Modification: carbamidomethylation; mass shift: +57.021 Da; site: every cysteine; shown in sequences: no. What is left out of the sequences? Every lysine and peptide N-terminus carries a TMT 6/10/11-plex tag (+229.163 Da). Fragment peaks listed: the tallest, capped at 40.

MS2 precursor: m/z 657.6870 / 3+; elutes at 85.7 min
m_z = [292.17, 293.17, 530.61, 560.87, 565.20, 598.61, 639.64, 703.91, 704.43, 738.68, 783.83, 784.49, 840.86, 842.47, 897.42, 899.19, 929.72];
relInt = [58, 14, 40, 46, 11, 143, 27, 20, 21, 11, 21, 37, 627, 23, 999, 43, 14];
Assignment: EKLDGLYECILC
P(correct): 85%
Competing matches: something unlisted 15%
Mods: only the fixed ones; Formula: C81[13C]8H145N17[15N]2O26S2; Theoretical neutral mass: 1970.0259 Da; Mass error: +6.7 ppm; Matched intensity: 88%; Bond coverage: 5 of 11; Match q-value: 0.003; Source protein: Succinate dehydrogenase iron-sulfur subunit (sdhB, P07014); Residues: 141-152; Taxon: Escherichia coli; Precursor neutral mass: 1970.039 Da; Residues whose order the peaks leave open: E1-Y7
Interpreted peaks: 292.17 (y2) | 565.20 (y4) | 598.61 (b11^3+) | 639.64 (b7^2+) | 703.91 (b8^2+) | 783.83 (b9^2+) | 840.86 (b10^2+) | 897.42 (b11^2+)

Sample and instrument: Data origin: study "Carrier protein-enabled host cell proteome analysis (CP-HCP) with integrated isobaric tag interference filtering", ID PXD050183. The biological source of the sample is Escherichia coli. Experimental condition: strain: DH5-alpha; material: cell lysate digest; medium: LB broth. Proteins were proteolysed with trypsin. The peptide ions were fragmented by CID; the mass spectrometer was Orbitrap Fusion. Fragment tolerance: 0.5 m/z.